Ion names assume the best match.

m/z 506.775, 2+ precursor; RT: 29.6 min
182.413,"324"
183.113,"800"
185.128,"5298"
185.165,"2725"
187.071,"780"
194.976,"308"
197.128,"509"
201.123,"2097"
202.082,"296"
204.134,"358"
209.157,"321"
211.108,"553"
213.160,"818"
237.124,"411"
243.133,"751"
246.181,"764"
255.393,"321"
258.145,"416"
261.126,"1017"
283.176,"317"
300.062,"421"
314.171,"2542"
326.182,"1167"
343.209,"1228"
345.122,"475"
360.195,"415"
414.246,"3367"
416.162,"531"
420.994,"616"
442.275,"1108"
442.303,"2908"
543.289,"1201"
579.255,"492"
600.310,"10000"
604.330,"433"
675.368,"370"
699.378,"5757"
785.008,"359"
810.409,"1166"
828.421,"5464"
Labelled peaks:
b2	185.13
GE internal	187.07
LE internal	243.13
b3	314.17
y3-NH3	326.18
y3	343.21
y4	414.25
y5	543.29
y6	600.31
y7	699.38
y8-H2O	810.41
y8	828.42
Peptide: ALEVGEAPAR [99%]
Modifications: none
Matched intensity: 65%
Cleavages seen: 6 of 9
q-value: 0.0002
From protein: Type III restriction system endonuclease (res, Q8KDY3)
Position in protein: 968-977
Order not shown by the fragments: A1-L2, P8-R10

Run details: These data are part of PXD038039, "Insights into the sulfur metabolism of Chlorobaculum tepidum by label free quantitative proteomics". Sampled organism(s): Chlorobaculum tepidum TLS. Sample conditions: material: extracellular sulfur globules; time: 40 hours post incubation. Digestion of the proteins employed trypsin. Acquired with HCD fragmentation.